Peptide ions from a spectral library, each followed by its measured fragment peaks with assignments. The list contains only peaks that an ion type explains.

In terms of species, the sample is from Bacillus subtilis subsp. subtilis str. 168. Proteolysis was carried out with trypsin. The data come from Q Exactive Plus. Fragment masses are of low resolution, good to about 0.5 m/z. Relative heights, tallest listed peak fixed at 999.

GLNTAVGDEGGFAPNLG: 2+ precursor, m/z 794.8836
- 400.21 -- 330 [y4]
- 439.30 -- 40 [b5-18]
- 471.31 -- 217 [y5]
- 538.42 -- 249 [b6-18]
- 556.48 -- 519 [b6]
- 595.29 -- 71 [b7-18]
- 732.27 -- 375 [y8]
- 839.54 -- 136 [b9-18]
- 843.48 -- 49 [y9-18]
- 857.50 -- 55 [b9]
- 861.44 -- 55 [y9]
- 1033.53 -- 999 [y11]
- 1100.49 -- 75 [b12-18]
- 1101.56 -- 84 [b12-17]
- 1118.40 -- 606 [b12]
- 1132.67 -- 51 [y12]
- 1189.40 -- 451 [b13]
- 1203.67 -- 57 [y13]
- 1304.64 -- 191 [y14]
Conf.: firm, 99%